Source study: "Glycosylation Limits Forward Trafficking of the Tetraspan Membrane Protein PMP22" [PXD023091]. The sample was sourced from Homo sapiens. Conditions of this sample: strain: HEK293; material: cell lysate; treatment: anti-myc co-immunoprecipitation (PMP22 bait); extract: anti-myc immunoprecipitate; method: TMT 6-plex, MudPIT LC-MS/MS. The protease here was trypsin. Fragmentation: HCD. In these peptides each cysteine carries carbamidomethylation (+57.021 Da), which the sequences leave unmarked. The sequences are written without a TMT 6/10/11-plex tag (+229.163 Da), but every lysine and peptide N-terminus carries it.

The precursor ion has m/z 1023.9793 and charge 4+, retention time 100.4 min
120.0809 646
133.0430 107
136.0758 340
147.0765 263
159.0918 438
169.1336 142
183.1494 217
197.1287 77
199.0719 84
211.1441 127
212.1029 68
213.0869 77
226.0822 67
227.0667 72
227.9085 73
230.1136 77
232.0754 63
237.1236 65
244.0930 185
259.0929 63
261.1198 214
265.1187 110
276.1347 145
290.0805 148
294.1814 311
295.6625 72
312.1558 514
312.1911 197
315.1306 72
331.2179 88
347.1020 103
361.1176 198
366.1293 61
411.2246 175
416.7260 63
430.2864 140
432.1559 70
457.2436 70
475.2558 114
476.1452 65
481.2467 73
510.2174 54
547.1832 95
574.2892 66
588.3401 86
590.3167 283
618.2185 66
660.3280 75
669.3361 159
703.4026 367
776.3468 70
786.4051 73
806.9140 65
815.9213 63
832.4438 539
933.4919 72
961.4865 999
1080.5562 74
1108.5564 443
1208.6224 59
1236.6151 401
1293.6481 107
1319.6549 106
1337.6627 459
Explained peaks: {"147.0765": "y1 +Q", "261.1198": "y2 +N", "331.2179": "b1 +T", "430.2864": "b2 +V", "590.3167": "b3 +C", "703.4026": "b4 +L", "832.4438": "b5 +E", "961.4865": "b6 +E", "1108.5564": "b7 +F", "1236.6151": "b8 +Q", "1337.6627": "b9 +T", "244.0930": "y2-NH3", "315.1306": "y3-NH3", "1319.6549": "b9-H2O", "933.4919": "a6", "1080.5562": "a7", "1208.6224": "a8", "169.1336": "internal-PV-CO", "183.1494": "internal-PI-CO", "197.1287": "internal-PV", "211.1441": "internal-PI", "212.1029": "internal-QT-H2O", "230.1136": "internal-QT", "232.0754": "internal-AC", "237.1236": "internal-TY-CO", "259.0929": "internal-EE", "265.1187": "internal-TY", "276.1347": "internal-FQ", "290.0805": "internal-CE", "294.1814": "internal-TPI-H2O", "312.1558": "internal-PVD", "312.1911": "internal-TPI", "347.1020": "internal-DAC", "361.1176": "internal-ACE", "366.1293": "internal-YSD", "411.2246": "internal-PVDV", "432.1559": "internal-ACEA", "475.2558": "internal-PITY", "476.1452": "internal-DACE", "574.2892": "internal-PVDVY", "588.3401": "internal-PITYL", "120.0809": "immonium F", "133.0430": "immonium C(cam)", "136.0758": "immonium Y", "159.0918": "immonium W"}
Call: TVCLEEFQTPITYLSEPVDVYSDWIDACEAANQ (prob. 0.90)
Modifications: only the fixed ones
Calculated mass: 4091.8859 Da
Mass error: +0.5 ppm
Share of listed intensity explained: 87%
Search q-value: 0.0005
Peptide ends: one end was not made by the enzyme
Stretches of unproven order: P10-A31